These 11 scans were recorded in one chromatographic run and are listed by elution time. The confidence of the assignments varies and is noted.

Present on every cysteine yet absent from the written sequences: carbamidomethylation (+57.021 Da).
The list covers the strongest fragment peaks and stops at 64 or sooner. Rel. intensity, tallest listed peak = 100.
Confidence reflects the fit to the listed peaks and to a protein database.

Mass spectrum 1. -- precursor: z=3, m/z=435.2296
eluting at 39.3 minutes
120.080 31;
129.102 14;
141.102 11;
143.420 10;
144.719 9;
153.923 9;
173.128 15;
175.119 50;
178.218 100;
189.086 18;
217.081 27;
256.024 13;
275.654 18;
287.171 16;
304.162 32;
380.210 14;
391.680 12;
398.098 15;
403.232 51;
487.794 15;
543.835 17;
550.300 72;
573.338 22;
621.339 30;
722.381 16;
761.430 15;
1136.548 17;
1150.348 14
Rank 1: NPQK[+114.0429]TAFVER - 99%
Cleavages seen: 6 of 9 | Stretches of unproven order: N1-K4
Peak annotations:
120.080 31 (imm(F));
129.102 14 (?);
141.102 11 (?);
143.420 10 (?);
144.719 9 (?);
153.923 9 (?);
173.128 15 (?);
175.119 50 (y1);
178.218 100 (?);
189.086 18 (?);
217.081 27 (?);
256.024 13 (?);
275.654 18 (y4²⁺);
287.171 16 (?);
304.162 32 (y2);
380.210 14 (?);
391.680 12 (?);
398.098 15 (?);
403.232 51 (y3);
487.794 15 (?);
543.835 17 (?);
550.300 72 (y4);
573.338 22 (?);
621.339 30 (y5);
722.381 16 (y6);
761.430 15 (?);
1136.548 17 (?);
1150.348 14 (?)

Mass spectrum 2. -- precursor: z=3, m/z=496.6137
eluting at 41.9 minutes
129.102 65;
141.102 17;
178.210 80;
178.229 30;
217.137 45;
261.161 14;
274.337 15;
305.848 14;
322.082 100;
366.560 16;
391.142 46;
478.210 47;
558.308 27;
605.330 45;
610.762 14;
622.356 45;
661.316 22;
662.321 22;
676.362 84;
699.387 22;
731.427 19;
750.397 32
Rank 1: MIKPQTLASEK[+114.0429]K - 85%; alternatively other - 15%
Cleavages seen: 5 of 11 | Stretches of unproven order: M1-I2, P4-T6, S9-K12
Peak annotations:
129.102 65 (y1-H2O);
141.102 17 (?);
178.210 80 (?);
178.229 30 (?);
217.137 45 (a2);
261.161 14 (?);
274.337 15 (?);
305.848 14 (?);
322.082 100 (?);
366.560 16 (?);
391.142 46 (?);
478.210 47 (?);
558.308 27 (y9²⁺);
605.330 45 (y4);
610.762 14 (?);
622.356 45 (y10²⁺);
661.316 22 (?);
662.321 22 (?);
676.362 84 (y5);
699.387 22 (b6);
731.427 19 (?);
750.397 32 (?)

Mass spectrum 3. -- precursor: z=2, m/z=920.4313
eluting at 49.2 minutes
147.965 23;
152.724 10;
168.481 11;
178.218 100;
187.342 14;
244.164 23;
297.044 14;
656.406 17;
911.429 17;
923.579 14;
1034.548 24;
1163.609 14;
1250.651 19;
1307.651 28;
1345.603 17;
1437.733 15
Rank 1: AATCEGSESSGFGK[+114.0429]LPK - 90%
Cleavages seen: 6 of 16 | Stretches of unproven order: A1-E5, S9-F12, G13-L15, P16-K17
Peak annotations:
147.965 23 (?);
152.724 10 (?);
168.481 11 (?);
178.218 100 (?);
187.342 14 (?);
244.164 23 (y2);
297.044 14 (?);
656.406 17 (y5);
911.429 17 (parent-H2O²⁺);
923.579 14 (?);
1034.548 24 (y9);
1163.609 14 (y10);
1250.651 19 (y11);
1307.651 28 (y12);
1345.603 17 (?);
1437.733 15 (?)

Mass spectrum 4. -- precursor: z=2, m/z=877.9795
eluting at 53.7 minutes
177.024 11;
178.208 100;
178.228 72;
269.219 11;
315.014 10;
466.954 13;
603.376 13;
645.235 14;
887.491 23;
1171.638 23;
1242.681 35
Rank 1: VNGK[+114.0429]AGNLGGGVVTIER - 60%; alternatively other - 40%
Peak annotations:
177.024 11 (?);
178.208 100 (?);
178.228 72 (?);
269.219 11 (?);
315.014 10 (?);
466.954 13 (?);
603.376 13 (?);
645.235 14 (?);
887.491 23 (y9);
1171.638 23 (y12);
1242.681 35 (y13)

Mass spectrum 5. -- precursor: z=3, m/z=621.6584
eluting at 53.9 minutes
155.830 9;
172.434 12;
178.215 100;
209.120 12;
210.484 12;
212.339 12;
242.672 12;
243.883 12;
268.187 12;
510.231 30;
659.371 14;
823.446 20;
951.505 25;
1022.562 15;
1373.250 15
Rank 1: EQGNVK[+114.0429]AAGASDVVLYK - 60%; alternatively other - 40%
Peak annotations:
155.830 9 (?);
172.434 12 (?);
178.215 100 (?);
209.120 12 (?);
210.484 12 (?);
212.339 12 (?);
242.672 12 (?);
243.883 12 (?);
268.187 12 (?);
510.231 30 (b5-H2O);
659.371 14 (y12-H2O²⁺);
823.446 20 (y7);
951.505 25 (y9);
1022.562 15 (y10);
1373.250 15 (?)

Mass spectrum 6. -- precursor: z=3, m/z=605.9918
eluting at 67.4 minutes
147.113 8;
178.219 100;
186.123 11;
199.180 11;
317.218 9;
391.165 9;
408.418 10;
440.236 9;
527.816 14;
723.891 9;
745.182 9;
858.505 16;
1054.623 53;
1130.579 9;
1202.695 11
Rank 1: SANVNEFPVLK[+114.0429]ADGIK - 90%
Cleavages seen: 4 of 15 | Stretches of unproven order: S1-F7, P8-V9, L10-D13, G14-I15
Peak annotations:
147.113 8 (y1);
178.219 100 (?);
186.123 11 (?);
199.180 11 (?);
317.218 9 (y3);
391.165 9 (?);
408.418 10 (?);
440.236 9 (?);
527.816 14 (y9²⁺);
723.891 9 (?);
745.182 9 (?);
858.505 16 (y7);
1054.623 53 (y9);
1130.579 9 (?);
1202.695 11 (?)

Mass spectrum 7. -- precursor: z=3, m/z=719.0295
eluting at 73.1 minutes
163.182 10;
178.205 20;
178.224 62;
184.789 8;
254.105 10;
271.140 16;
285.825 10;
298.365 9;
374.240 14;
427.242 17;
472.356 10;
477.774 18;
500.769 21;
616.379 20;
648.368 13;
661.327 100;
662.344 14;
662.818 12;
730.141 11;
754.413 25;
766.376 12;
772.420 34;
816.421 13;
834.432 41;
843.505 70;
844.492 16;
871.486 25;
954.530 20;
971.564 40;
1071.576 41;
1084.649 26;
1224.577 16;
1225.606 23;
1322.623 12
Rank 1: K[+114.0429]YLDSIPPGQYMDSSLVK - 60%; alternatively other - 40%
Peak annotations:
163.182 10 (?);
178.205 20 (?);
178.224 62 (?);
184.789 8 (?);
254.105 10 (?);
271.140 16 (?);
285.825 10 (?);
298.365 9 (?);
374.240 14 (?);
427.242 17 (?);
472.356 10 (?);
477.774 18 (?);
500.769 21 (?);
616.379 20 (?);
648.368 13 (y6);
661.327 100 (y12²⁺);
662.344 14 (?);
662.818 12 (?);
730.141 11 (?);
754.413 25 (?);
766.376 12 (?);
772.420 34 (?);
816.421 13 (b6-H2O);
834.432 41 (b6);
843.505 70 (?);
844.492 16 (?);
871.486 25 (?);
954.530 20 (?);
971.564 40 (?);
1071.576 41 (?);
1084.649 26 (?);
1224.577 16 (y11);
1225.606 23 (?);
1322.623 12 (?)

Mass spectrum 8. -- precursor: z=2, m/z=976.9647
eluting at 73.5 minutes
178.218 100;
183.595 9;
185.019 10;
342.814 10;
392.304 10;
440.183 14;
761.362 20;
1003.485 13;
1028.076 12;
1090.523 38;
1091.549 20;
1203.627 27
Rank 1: FYEFYLSK[+114.0429]CPESLR - 90%
Cleavages seen: 5 of 13 | Stretches of unproven order: F1-E3, F4-Y5, C9-R14
Peak annotations:
178.218 100 (?);
183.595 9 (?);
185.019 10 (?);
342.814 10 (?);
392.304 10 (?);
440.183 14 (b3);
761.362 20 (y6);
1003.485 13 (y7);
1028.076 12 (?);
1090.523 38 (y8);
1091.549 20 (?);
1203.627 27 (y9)

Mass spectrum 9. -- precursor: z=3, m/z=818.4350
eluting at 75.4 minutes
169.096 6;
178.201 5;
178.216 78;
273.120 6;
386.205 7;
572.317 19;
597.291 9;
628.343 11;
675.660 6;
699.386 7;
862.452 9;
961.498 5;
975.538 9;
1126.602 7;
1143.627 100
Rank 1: ASNIK[+114.0429]APGEQTVPALNLQNAFR - 90%
Cleavages seen: 7 of 21 | Stretches of unproven order: A1-N3, P7-V12, P13-A14, N16-R22
Peak annotations:
169.096 6 (internal AP);
178.201 5 (?);
178.216 78 (?);
273.120 6 (b3);
386.205 7 (b4);
572.317 19 (y10²⁺);
597.291 9 (?);
628.343 11 (b5);
675.660 6 (?);
699.386 7 (b6);
862.452 9 (y7);
961.498 5 (?);
975.538 9 (y8);
1126.602 7 (y10-NH3);
1143.627 100 (y10)

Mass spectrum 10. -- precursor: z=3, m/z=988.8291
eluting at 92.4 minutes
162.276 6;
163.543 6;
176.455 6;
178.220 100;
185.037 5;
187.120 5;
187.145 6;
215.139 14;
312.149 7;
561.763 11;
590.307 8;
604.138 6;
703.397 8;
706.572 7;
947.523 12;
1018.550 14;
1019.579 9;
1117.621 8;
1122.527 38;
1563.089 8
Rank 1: EITGSSLIQK[+114.0429]TDSDEEVAMLLDTVQK - 60%; alternatively other - 40%
Peak annotations:
162.276 6 (?);
163.543 6 (?);
176.455 6 (?);
178.220 100 (?);
185.037 5 (?);
187.120 5 (?);
187.145 6 (?);
215.139 14 (a2);
312.149 7 (?);
561.763 11 (?);
590.307 8 (y5);
604.138 6 (?);
703.397 8 (y6);
706.572 7 (?);
947.523 12 (y8);
1018.550 14 (y9);
1019.579 9 (?);
1117.621 8 (y10);
1122.527 38 (b20-H2O²⁺);
1563.089 8 (?)

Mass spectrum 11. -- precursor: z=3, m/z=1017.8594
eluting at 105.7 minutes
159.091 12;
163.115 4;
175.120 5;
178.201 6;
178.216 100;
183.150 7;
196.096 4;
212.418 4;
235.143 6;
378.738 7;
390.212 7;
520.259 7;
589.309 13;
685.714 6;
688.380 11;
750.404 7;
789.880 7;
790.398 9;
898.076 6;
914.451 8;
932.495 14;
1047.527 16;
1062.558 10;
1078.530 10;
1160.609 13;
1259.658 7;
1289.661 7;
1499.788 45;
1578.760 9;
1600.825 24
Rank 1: YVWAATAGGVFQSITPIEIDMIVGK[+114.0429]DR - 90%
Cleavages seen: 10 of 26 | Stretches of unproven order: Y1-A4, A5-I14, P16-I17, M21-I22, G24-D26
Peak annotations:
159.091 12 (imm(W));
163.115 4 (?);
175.120 5 (y1);
178.201 6 (?);
178.216 100 (?);
183.150 7 (?);
196.096 4 (?);
212.418 4 (?);
235.143 6 (a2);
378.738 7 (?);
390.212 7 (?);
520.259 7 (b4);
589.309 13 (y4);
685.714 6 (?);
688.380 11 (y5);
750.404 7 (y12²⁺);
789.880 7 (?);
790.398 9 (?);
898.076 6 (?);
914.451 8 (?);
932.495 14 (y7);
1047.527 16 (y8);
1062.558 10 (?);
1078.530 10 (?);
1160.609 13 (y9);
1259.658 7 (?);
1289.661 7 (y10);
1499.788 45 (y12);
1578.760 9 (?);
1600.825 24 (y13)

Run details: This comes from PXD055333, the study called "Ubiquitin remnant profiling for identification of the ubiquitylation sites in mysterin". The sample originates from Homo sapiens. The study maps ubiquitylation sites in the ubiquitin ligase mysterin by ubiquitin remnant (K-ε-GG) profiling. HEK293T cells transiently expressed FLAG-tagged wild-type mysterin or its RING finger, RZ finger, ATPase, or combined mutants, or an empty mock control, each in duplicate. Sample details: strain: HEK293T; material: cells; extract: K-ε-GG ubiquitin remnant peptide enrichment. Protease: trypsin. Instrument = Orbitrap Fusion Lumos; fragmentation = HCD.